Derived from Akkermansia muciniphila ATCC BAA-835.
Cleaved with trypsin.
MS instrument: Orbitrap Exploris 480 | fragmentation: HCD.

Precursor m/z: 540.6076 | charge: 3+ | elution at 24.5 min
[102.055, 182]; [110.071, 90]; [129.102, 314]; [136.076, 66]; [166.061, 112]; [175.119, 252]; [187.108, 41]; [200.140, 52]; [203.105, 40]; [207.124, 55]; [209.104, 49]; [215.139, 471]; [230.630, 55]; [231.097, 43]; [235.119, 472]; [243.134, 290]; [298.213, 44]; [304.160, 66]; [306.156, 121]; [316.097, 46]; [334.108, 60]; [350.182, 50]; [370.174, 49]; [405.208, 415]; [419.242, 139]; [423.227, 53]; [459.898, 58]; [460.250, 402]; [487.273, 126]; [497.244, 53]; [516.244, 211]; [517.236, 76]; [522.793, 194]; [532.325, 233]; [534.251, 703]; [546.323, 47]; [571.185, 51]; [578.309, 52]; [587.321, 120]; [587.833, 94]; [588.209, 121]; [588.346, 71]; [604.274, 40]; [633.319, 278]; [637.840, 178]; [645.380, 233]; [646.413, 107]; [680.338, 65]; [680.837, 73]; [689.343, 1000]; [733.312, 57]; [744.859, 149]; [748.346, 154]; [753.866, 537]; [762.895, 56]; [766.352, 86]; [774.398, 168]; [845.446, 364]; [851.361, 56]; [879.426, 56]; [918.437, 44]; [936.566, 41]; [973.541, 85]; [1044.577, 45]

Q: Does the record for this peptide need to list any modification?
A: Nope.

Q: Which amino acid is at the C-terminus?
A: R = arginine.

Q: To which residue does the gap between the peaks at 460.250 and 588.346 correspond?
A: Between the peaks lies a gap of 128.096, matching lysine (K), for which the residue mass is 128.095.

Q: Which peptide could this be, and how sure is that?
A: {"LECTEAKAEGKPTSR": "99%"}

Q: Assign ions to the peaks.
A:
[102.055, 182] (imm E); [110.071, 90] (n/a); [129.102, 314] (n/a); [136.076, 66] (n/a); [166.061, 112] (n/a); [175.119, 252] (y1); [187.108, 41] (n/a); [200.140, 52] (internal AK); [203.105, 40] (n/a); [207.124, 55] (n/a); [209.104, 49] (n/a); [215.139, 471] (a2); [230.630, 55] (y4^2); [231.097, 43] (internal TE); [235.119, 472] (n/a); [243.134, 290] (b2); [298.213, 44] (n/a); [304.160, 66] (n/a); [306.156, 121] (n/a); [316.097, 46] (internal ECT-H2O); [334.108, 60] (internal ECT); [350.182, 50] (n/a); [370.174, 49] (n/a); [405.208, 415] (n/a); [419.242, 139] (n/a); [423.227, 53] (y8^2); [459.898, 58] (y13^3); [460.250, 402] (y4); [487.273, 126] (y9^2); [497.244, 53] (n/a); [516.244, 211] (n/a); [517.236, 76] (n/a); [522.793, 194] (y10^2); [532.325, 233] (n/a); [534.251, 703] (n/a); [546.323, 47] (n/a); [571.185, 51] (n/a); [578.309, 52] (y11-H2O^2); [587.321, 120] (y11^2); [587.833, 94] (n/a); [588.209, 121] (n/a); [588.346, 71] (y5); [604.274, 40] (n/a); [633.319, 278] (n/a); [637.840, 178] (y12^2); [645.380, 233] (n/a); [646.413, 107] (n/a); [680.338, 65] (y13-H2O^2); [680.837, 73] (y13-NH3^2); [689.343, 1000] (y13^2); [733.312, 57] (n/a); [744.859, 149] (y14-H2O^2); [748.346, 154] (n/a); [753.866, 537] (y14^2); [762.895, 56] (n/a); [766.352, 86] (n/a); [774.398, 168] (n/a); [845.446, 364] (y8); [851.361, 56] (n/a); [879.426, 56] (n/a); [918.437, 44] (n/a); [936.566, 41] (n/a); [973.541, 85] (y9); [1044.577, 45] (y10)